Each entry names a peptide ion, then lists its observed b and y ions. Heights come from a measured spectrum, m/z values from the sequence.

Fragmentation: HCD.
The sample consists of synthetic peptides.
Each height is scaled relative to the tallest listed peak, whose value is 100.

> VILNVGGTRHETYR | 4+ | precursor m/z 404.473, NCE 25
175.119	3	y1
213.160	13	b2
326.244	2	b3
359.513	3	y9³⁺
392.535	3	y10³⁺
430.550	2	y11³⁺
431.220	2	y6²⁺
439.230	3	y3
440.287	4	b4
468.244	15	y12³⁺
481.744	2	y7²⁺
505.939	3	y13³⁺
510.254	21	y8²⁺
538.765	100	y9²⁺
568.273	2	y4
588.299	68	y10²⁺
645.321	79	y11²⁺
701.863	12	y12²⁺
705.331	1	y5

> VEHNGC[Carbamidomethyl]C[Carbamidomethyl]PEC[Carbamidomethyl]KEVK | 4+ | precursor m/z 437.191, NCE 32
147.113	64	y1
229.118	5	b2
240.614	3	b4²⁺
246.181	73	y2
269.124	12	b5²⁺
297.153	6	y7³⁺
332.178	19	y5²⁺
349.140	10	b6²⁺
366.177	18	b3
375.224	13	y3
396.700	3	y6²⁺
445.226	100	y7²⁺
480.220	8	b4
503.319	13	y4
506.548	21	y12³⁺
525.241	28	y8²⁺
537.242	18	b5
549.562	13	y13³⁺
605.257	9	y9²⁺
633.767	19	y10²⁺
663.349	44	y5
690.789	30	y11²⁺
697.272	25	b6
750.787	4	b12²⁺
792.392	36	y6
857.303	5	b7
889.445	71	y7
1049.475	9	y8
1083.398	3	b9

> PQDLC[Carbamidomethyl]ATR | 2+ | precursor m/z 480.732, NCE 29
175.119	11	y1
226.119	37	b2
276.167	2	y2
341.146	22	b3
347.204	10	y3
432.206	5	y7²⁺
454.230	4	b4
507.234	21	y4
620.318	28	y5
735.345	100	y6
863.404	65	y7

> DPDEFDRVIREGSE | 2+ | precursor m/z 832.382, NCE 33
148.060	2	y1
213.087	2	b2
235.092	1	y2
328.114	2	b3
473.259	12	y8²⁺
577.258	2	y5
604.307	5	y10²⁺
668.828	20	y11²⁺
690.342	2	y6
726.342	5	y12²⁺
774.868	100	y13²⁺
789.410	2	y7
945.511	2	y8

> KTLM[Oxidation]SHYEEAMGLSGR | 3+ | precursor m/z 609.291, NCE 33
175.119	70	y1
230.150	5	b2
232.140	8	y2
319.172	23	y3
357.684	17	b6²⁺
432.257	12	y4
439.215	13	b7²⁺
489.278	100	y5
503.737	18	b8²⁺
568.258	30	b9²⁺
577.301	12	b5
603.777	22	b10²⁺
620.318	62	y6
625.285	15	y11²⁺
669.297	12	b11²⁺
691.356	57	y7
714.360	25	b6
742.319	7	y13²⁺
798.861	10	y14²⁺
820.398	43	y8
849.385	17	y15²⁺
949.441	37	y9
1112.504	28	y10

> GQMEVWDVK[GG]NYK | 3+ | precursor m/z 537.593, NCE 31
147.113	18	y1
186.087	99	b2
310.176	14	y2
317.128	7	b3
333.682	3	y4²⁺
383.216	13	y5²⁺
424.219	35	y3
440.730	9	y6²⁺
446.170	6	b4
533.769	40	y7²⁺
545.239	6	b5
583.304	24	y8²⁺
647.825	6	y9²⁺
666.357	67	y4
713.345	18	y10²⁺
765.425	36	y5
846.345	2	b7
880.452	100	y6
1066.532	80	y7
1165.600	24	y8
1294.643	5	y9

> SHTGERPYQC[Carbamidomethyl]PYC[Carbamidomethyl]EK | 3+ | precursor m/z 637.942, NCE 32
147.113	12	y1
225.098	80	b2
276.155	6	y2
326.146	9	b3
436.186	13	y3
528.747	3	b9²⁺
608.762	10	b10²⁺
696.302	15	y5
700.808	3	y10²⁺
765.329	3	y11²⁺
793.840	43	y12²⁺
844.364	100	y13²⁺
856.333	7	y6
1244.507	5	y9

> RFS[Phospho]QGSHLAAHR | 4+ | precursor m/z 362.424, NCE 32
156.593	7	y2²⁺
175.119	49	y1
192.111	4	y3²⁺
227.630	3	y4²⁺
235.470	5	y6³⁺
264.481	1	y7³⁺
283.488	2	y8³⁺
284.172	6	y5²⁺
304.177	94	b2
312.178	22	y2
352.701	20	y6²⁺
383.215	40	y3
396.217	4	y7²⁺
424.728	12	y8²⁺
454.252	100	y4
567.336	47	y5
704.395	3	y6